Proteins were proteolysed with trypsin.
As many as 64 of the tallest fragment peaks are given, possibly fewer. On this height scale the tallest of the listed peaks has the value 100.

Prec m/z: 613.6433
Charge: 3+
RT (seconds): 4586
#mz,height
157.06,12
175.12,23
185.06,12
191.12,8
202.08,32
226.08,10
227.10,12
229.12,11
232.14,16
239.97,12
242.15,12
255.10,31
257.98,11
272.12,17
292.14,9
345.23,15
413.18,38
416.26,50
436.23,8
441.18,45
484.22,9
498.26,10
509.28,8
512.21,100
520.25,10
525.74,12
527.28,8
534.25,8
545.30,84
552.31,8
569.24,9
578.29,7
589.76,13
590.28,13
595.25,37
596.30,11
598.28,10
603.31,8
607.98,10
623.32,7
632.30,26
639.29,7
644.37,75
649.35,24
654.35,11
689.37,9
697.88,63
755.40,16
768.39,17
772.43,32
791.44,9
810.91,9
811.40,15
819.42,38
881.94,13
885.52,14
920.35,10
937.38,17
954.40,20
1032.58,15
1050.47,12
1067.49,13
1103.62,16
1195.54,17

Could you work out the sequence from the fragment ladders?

The precursor m/z of 613.6433 at charge 3+ translates to a neutral mass of 1837.908 Da.

y ladder (C-terminus first), start = water + proton (19.018):
y1 175.12: +156.10 = R
y2 232.14: +57.02 = G
y3 345.23: +113.09 = L/I
y4 416.26: +71.03 = A
y5 545.30: +129.04 = E
y6 644.37: +99.07 = V
y7 772.43: +128.06 = Q
y8 885.52: +113.09 = L/I
y9 1032.58: +147.06 = F
y10 1103.62: +71.04 = A
MH+ - last y ion: 735.30 = residues not identified by this step

With a proton (1.007) as the starting point, the b ladder from the N-terminus reads:
b2 202.08: +201.07 = perhaps N + S (order unknown)
b 954.40: +752.32 = residues not identified by this step
b 1067.49: +113.09 = L/I
b 1195.54: +128.05 = Q

Given the precursor mass, the b ion at 202.08 and the y ion at 1103.62 break bonds that are 534.22 apart: residues not identified by this step

These singly charged ions give only part of the sequence: [gap 201.07][gap 534.22]AFLQVEALGR. L = Leu or Ile.

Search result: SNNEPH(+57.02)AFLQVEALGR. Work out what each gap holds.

SN accounts for the 201.07 gap (calc. 201.075).
NEPH(+57.02) accounts for the 534.22 gap (calc. 534.219).
Whole peptide: calculated 1837.907 Da, measured 1837.908.

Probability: 90%
Peaks accounted for:
175.12	y1
185.06	b2-NH3
202.08	b2
227.10	int(EP)
229.12	int(VE)
232.14	y2
242.15	int(LQ)
292.14	int(PH(+57.02))
345.23	y3
416.26	y4
525.74	b9-NH3²⁺
534.25	b9²⁺
545.30	y5
552.31	y10²⁺
589.76	b10-NH3²⁺
598.28	b10²⁺
639.29	b11-NH3²⁺
644.37	y6
649.35	y11²⁺
689.37	y12-NH3²⁺
697.88	y12²⁺
755.40	y7-NH3
772.43	y7
810.91	y14-NH3²⁺
811.40	y14-NH3²⁺ 13C
819.42	y14²⁺
885.52	y8
937.38	b8-NH3
954.40	b8
1032.58	y9
1050.47	b9-NH3
1067.49	b9
1103.62	y10
1195.54	b10